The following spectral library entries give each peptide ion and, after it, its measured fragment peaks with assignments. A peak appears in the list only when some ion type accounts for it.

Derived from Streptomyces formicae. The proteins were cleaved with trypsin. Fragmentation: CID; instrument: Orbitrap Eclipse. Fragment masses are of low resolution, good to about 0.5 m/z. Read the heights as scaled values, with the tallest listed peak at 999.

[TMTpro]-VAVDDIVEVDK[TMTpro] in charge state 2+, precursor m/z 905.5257
1406.73 (679) [y10]; 1359.68 (999) [b10]; 1335.75 (220) [y9]; 1244.65 (333) [b9]; 1236.62 (448) [y8]
1145.66 (553) [b8]; 1121.64 (390) [y7]; 1016.57 (398) [b7]; 1006.54 (440) [y6]; 917.51 (228) [b6]
896.49 (303) [p-18^2]; 893.44 (282) [y5]; 804.42 (614) [b5]; 794.41 (260) [y4]; 690.44 (125) [b4 iso1]
689.37 (477) [b4]; 665.36 (296) [y3]; 574.30 (166) [b3]; 566.27 (435) [y2]; 475.30 (188) [b2]
451.34 (693) [y1]; 404.20 (291) [b1]
Confidence: 0.99

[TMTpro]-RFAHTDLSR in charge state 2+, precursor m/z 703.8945
1232.72 (71) [b8]; 1214.52 (49) [b8-18]; 1032.51 (736) [b6]; 1015.50 (56) [b6-17]; 946.58 (38) [y8]
917.61 (56) [b5]; 694.85 (999) [p-18^2]; 580.20 (99) [a2]; 490.26 (39) [y4]; 461.27 (78) [b1]
376.06 (39) [y3 iso1]; 375.20 (532) [y3]; 357.13 (40) [y3-18]
Confidence: 0.95

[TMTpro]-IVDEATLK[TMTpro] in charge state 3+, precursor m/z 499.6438
933.49 (59) [b6]; 916.43 (20) [b6-18 iso1]; 915.51 (95) [b6-18]; 833.48 (11) [b5 iso1]; 832.45 (62) [b5]
761.40 (43) [b4]; 665.44 (39) [y3]; 633.36 (10) [b3 iso1]; 632.38 (40) [b3]; 565.35 (29) [y2 iso1]
564.42 (185) [y2]; 523.75 (227) [b7^2]; 517.35 (13) [b2]; 514.76 (763) [b7-18^2]; 493.71 (564) [p-18^3]
490.68 (62) [y6^2]; 467.23 (330) [b6^2]; 458.22 (201) [b6-18^2]; 452.26 (125) [y1 iso1]; 451.32 (999) [y1]
416.69 (103) [b5^2]; 381.17 (25) [b4^2]; 359.68 (35) [y4-18^2]; 333.18 (68) [y3^2]; 282.70 (49) [y2^2]
Confidence: 0.99